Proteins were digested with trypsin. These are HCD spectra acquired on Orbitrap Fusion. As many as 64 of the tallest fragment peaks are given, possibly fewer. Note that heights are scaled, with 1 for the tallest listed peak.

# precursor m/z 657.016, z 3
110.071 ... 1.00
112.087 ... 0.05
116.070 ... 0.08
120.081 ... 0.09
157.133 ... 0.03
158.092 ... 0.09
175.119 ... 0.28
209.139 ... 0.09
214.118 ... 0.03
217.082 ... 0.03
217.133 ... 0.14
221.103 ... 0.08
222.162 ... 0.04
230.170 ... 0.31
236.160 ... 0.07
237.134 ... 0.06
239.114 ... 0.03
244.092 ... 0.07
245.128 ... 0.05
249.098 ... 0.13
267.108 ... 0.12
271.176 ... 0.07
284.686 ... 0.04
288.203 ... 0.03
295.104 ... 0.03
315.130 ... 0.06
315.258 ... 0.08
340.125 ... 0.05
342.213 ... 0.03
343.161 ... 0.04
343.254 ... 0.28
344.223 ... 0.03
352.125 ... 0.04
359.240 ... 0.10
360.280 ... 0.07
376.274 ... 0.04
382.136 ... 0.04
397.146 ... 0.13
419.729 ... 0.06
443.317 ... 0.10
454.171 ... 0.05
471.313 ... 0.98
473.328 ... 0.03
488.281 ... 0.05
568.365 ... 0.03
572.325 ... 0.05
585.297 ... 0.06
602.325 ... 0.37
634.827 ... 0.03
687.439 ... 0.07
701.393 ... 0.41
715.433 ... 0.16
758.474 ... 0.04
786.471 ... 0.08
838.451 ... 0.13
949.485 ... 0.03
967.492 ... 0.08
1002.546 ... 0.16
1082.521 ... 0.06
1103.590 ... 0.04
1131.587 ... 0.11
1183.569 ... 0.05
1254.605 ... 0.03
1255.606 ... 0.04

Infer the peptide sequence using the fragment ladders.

Precursor record: m/z 657.016 | charge 3+ | neutral mass 1968.026 Da.

y ladder, starting at 19.018 for water plus a proton, read from the C-terminus:
y1 175.119: +156.101 = R
y2 288.203: +113.084 = L/I
y3 359.240: +71.037 = A
y4 488.281: +129.041 = E
y5 602.325: +114.044 = N
y6 701.393: +99.068 = V
y7 838.451: +137.058 = H
y8 967.492: +129.041 = E
y9 1082.521: +115.029 = D
y10 1183.569: +101.048 = T
y11 1254.605: +71.036 = A
Step from the last y ion to MH+: 714.43 = a gap (residues unknown)

We read the b series from the N-terminus, starting from a proton (1.007):
b1 343.254: +342.247 = L/I with the terminal +229.16
b2 471.313: +128.059 = Q
b3 568.365: +97.052 = P
b4 715.433: +147.068 = F
b5 786.471: +71.038 = A
b7 1002.546: +216.075 = a gap, perhaps D + T, or E + S
b8 1131.587: +129.041 = E

The peptide matched here is (+229.16)-LQPFATDEHVNEALR; its mass is calculated as 1968.027 Da. Caveat: nothing in these steps tells L from I.

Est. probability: 99%
Explained peaks:
ion	m/z
immonium H	110.071
immonium R-NH3	112.087
immonium F	120.081
y1-NH3+	158.092
y1+	175.119
int(HV-CO)	209.139
int(VN)	214.118
int(TD)	217.082
int(PF-CO)	217.133
cleaved tag	230.170
int(HV)	237.134
int(EH-CO)	239.114
int(NE)	244.092
int(PF)	245.128
int(EH-H2O)	249.098
int(EH)	267.108
y2-NH3+	271.176
y2+	288.203
int(NEA)	315.130
a1+	315.258
y3-NH3+	342.213
int(VNE)	343.161
b1+	343.254
y3+	359.240
int(DEH)	382.136
y7++	419.729
a2+	443.317
b2+	471.313
y4+	488.281
b3+	568.365
y5-NH3+	585.297
y5+	602.325
b9++	634.827
a4+	687.439
y6+	701.393
b4+	715.433
a5+	758.474
b5+	786.471
y7+	838.451
y8-H2O+	949.485
y8+	967.492
b7+	1002.546
y9+	1082.521
a8+	1103.590
b8+	1131.587
y10+	1183.569
y11+	1254.605
y11+ M+1	1255.606